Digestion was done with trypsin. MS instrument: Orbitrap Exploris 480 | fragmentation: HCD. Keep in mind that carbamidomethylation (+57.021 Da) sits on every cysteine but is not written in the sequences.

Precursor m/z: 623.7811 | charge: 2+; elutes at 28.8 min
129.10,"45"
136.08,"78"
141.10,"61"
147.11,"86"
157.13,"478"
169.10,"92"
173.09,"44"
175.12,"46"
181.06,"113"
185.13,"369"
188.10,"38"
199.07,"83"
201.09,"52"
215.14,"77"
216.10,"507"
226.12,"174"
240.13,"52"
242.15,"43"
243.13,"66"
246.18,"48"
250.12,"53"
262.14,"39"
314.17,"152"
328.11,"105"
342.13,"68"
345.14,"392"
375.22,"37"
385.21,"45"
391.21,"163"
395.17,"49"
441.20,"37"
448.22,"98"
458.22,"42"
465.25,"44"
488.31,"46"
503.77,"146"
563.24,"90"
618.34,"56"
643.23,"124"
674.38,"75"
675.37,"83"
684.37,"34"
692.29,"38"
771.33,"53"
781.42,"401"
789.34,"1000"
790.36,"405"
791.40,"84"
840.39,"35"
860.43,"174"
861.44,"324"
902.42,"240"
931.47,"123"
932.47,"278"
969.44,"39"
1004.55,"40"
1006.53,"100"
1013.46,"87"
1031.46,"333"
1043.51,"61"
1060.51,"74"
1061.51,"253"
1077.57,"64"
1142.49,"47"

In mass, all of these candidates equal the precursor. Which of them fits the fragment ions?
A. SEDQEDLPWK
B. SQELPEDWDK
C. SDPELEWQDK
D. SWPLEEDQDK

Answer: B
For the b and y ions, the match counts are 1 for A, 12 for B, 2 for C and 2 for D.

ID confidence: 0.99
Peak identities:
- y(1), 147.11
- y(2), 262.14
- y(3), 448.22
- y(4), 563.24
- y(5), 692.29
- y(6), 789.34
- y(6)^2, 395.17
- y(7), 902.42
- y(8), 1031.46
- b(2), 216.10
- b(3), 345.14
- b(4), 458.22
- y(1)-H2O, 129.10
- y(6)-H2O, 771.33
- y(8)-H2O, 1013.46
- y(9)-NH3, 1142.49
- b(2)-NH3, 199.07
- b(3)-NH3, 328.11
- b(4)-NH3, 441.20
- a(2), 188.10
- internal PED, 342.13
- internal PEDWD, 643.23